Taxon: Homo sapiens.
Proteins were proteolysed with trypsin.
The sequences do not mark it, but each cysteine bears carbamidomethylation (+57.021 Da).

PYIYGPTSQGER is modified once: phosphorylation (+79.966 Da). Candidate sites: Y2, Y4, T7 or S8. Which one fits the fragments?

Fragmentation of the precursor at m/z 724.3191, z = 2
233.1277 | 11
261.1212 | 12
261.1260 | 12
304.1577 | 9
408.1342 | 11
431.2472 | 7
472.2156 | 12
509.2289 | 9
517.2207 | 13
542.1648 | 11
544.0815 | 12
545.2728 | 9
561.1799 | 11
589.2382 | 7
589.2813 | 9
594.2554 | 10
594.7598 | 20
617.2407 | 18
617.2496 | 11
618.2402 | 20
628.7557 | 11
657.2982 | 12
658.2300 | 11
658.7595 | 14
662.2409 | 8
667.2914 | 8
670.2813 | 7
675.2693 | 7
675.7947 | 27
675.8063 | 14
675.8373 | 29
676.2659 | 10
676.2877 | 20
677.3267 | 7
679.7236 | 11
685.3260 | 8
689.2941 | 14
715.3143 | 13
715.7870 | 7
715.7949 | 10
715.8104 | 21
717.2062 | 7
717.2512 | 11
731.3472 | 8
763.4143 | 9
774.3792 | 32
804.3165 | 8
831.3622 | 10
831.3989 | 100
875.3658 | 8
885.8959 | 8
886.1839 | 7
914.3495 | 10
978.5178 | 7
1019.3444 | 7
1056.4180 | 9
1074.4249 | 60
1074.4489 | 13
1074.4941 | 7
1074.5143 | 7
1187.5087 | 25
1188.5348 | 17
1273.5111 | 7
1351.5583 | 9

PYIY(ph)GPTSQGER, with Y4 as the site. On the basis of b2+ at 261.1212, y9+ at 1074.4249 and y10+ at 1187.5087, the site that fits is Y4, not Y2. Y4 accounts for b4+ at 617.2407, y6+ at 677.3267 and y8+ at 831.3989, which T7 cannot do. The assignment to Y4 agrees with b4+ at 617.2407, y6+ at 677.3267 and y8+ at 831.3989, while the assignment to S8 does not.

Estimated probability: 99%
What each peak is:
mz,ion
304.1577,y2+
677.3267,y6+
774.3792,y7+
831.3989,y8+
1074.4249,y9+
1187.5087,y10+
594.2554,y10++
675.7947,y11++
261.1212,b2+
617.2407,b4+
1273.5111,b11+
472.2156,y4-NH3+
1056.4180,y9-H2O+
233.1277,a2+
589.2382,a4+
715.3143,prec-H2O++
715.8104,prec-NH3++